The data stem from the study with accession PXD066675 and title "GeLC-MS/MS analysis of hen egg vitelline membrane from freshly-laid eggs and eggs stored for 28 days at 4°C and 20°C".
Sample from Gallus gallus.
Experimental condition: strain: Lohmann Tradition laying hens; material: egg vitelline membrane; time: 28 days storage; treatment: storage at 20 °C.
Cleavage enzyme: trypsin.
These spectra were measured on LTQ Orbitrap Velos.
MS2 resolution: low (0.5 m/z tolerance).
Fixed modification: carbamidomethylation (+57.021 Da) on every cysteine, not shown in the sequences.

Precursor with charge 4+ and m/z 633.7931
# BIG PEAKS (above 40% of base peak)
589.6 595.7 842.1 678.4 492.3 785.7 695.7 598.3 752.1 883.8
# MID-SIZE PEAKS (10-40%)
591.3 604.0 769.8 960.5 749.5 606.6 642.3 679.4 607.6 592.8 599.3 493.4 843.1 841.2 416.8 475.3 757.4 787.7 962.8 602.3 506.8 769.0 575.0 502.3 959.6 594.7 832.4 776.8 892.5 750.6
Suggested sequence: NLCNIPCSALLSSDITASVNCAK with an aluminium ion in place of three protons (+23.958 Da) (unlocalised) [40%]
Observed mass: 2531.143 Da
Ions assigned: y4+ (492.3), y5+ (591.3), y6+ (678.4), y7+ (749.5), y11++ (595.7), y13++ (695.7), y14++ (752.1), y15++ (787.7), b4+ (502.3), b14++ (785.7), b15++ (842.1), b16++ (892.5), y4-NH3+ (475.3), y8-H2O+ (832.4), b18-H2O++ (962.8), y18++ or b8+ (959.6), y4+ M+1 (493.4), y6+ M+1 (679.4), y7+ M+1 (750.6)